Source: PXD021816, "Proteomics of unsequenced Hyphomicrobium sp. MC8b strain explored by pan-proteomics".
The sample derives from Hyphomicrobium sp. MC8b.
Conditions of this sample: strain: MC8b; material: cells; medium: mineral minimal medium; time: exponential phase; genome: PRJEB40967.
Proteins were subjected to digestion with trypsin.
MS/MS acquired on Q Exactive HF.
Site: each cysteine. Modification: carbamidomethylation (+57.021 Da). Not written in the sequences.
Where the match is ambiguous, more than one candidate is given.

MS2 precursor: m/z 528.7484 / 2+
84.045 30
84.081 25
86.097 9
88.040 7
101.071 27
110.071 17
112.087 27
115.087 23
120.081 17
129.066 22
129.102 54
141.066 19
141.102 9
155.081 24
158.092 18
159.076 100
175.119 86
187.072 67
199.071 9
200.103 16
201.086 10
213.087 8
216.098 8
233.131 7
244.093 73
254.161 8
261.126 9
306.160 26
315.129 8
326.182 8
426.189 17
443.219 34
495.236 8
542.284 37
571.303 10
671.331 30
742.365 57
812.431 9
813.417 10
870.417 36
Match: DAGAAEVHMR
Match confidence: 0.99
Could also be: -
Modified residues: none | Molecular formula: C42H69N15O15S | Matched intensity: 74% | Cleavages seen: 8 of 9 | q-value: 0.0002 | From protein: Amidophosphoribosyltransferase (purF, A0A1I7NWA4) | Position in protein: 389-398
Assignments:
84.045 30 imm. E-H2O
84.081 25 none
86.097 9 none
88.040 7 a1
101.071 27 internal-AG-CO
110.071 17 imm. H
112.087 27 imm. R-NH3
115.087 23 none
120.081 17 none
129.066 22 internal-AG
129.102 54 none
141.066 19 none
141.102 9 none
155.081 24 none
158.092 18 y1-NH3
159.076 100 a2
175.119 86 y1
187.072 67 b2
199.071 9 none
200.103 16 internal-AGA
201.086 10 internal-AE
213.087 8 none
216.098 8 a3
233.131 7 none
244.093 73 b3
254.161 8 none
261.126 9 none
306.160 26 y2
315.129 8 b4
326.182 8 none
426.189 17 y3-NH3
443.219 34 y3
495.236 8 none
542.284 37 y4
571.303 10 none
671.331 30 y5
742.365 57 y6
812.431 9 none
813.417 10 none
870.417 36 y8